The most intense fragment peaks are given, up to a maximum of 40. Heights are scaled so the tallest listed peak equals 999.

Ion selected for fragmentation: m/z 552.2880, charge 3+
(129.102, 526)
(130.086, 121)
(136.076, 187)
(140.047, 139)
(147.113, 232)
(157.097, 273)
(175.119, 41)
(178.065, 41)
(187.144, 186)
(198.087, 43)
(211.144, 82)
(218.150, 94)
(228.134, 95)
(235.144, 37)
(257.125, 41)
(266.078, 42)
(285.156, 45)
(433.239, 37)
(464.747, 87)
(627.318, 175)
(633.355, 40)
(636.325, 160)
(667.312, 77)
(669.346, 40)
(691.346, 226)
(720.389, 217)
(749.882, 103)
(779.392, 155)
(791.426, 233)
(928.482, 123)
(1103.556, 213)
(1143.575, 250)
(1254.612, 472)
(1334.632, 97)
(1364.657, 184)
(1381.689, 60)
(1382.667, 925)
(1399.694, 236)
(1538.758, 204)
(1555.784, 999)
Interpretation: VGVQQSQHASSLNTAK (confidence 0.99)
PTMs: none | Molecular formula: C68H115N23O25 | Protein: Transcriptional repressor p66 coiled-coil MBD2-interaction domain-containing protein (NEMVEDRAFT_v1g247547, A7SUU6) | Neutral mass: 1653.842 Da
Fragment matches: 1555.78 -> y15, 1382.67 -> y13-NH3, 129.10 -> a2, 1254.61 -> y12-NH3, 157.10 -> b2, 1143.58 -> y11, 1399.69 -> y13, 791.43 -> y8, 147.11 -> y1, 691.35 -> y13-H2O²⁺, 720.39 -> y7, 1538.76 -> y15-NH3, 627.32 -> y12-H2O²⁺, 636.33 -> y12²⁺, 928.48 -> y9, 130.09 -> y1-NH3, 749.88 -> y14²⁺, 228.13 -> int. VQ, 218.15 -> y2, 464.75 -> y9²⁺, 1381.69 -> y13-H2O, 285.16 -> int. GVQ, 257.13 -> int. QQ, 633.36 -> y6, 433.24 -> y4

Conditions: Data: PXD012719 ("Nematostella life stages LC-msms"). Derived from Nematostella vectensis. Cleaved with trypsin. Recorded on Q Exactive. Multiply charged fragments may be listed at their singly charged m/z, since the data were charge-deconvoluted.